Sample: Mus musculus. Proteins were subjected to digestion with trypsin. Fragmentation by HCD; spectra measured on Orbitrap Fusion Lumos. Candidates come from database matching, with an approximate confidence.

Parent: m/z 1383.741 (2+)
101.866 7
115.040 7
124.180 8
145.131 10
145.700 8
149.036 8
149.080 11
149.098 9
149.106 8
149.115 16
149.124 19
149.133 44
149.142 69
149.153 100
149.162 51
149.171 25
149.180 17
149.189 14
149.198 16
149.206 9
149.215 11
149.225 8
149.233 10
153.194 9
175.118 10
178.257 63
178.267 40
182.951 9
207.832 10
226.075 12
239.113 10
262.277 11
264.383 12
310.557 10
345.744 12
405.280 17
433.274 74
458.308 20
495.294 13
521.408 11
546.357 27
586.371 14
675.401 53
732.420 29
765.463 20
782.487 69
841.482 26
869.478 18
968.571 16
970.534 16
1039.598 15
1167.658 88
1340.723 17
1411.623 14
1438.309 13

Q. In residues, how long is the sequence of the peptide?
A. 23 amino acid residues.

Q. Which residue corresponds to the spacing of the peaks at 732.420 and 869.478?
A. For a gap of 137.058, the match is histidine (H), with residue mass 137.059.

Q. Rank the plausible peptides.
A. [+304.2071]-QIEGHTIC[+57.0215]ALGDGAAWPVQGLIR [high, 99%]

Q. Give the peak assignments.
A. 175.118 (y1), 405.280 (a1), 433.274 (b1), 458.308 (y4), 495.294 (PVQGL internal), 546.357 (b2), 586.371 (y5), 675.401 (b3), 732.420 (b4), 765.463 (y7-NH3), 782.487 (y7), 841.482 (a5), 869.478 (b5), 968.571 (y8), 970.534 (b6), 1039.598 (y9), 1167.658 (y11)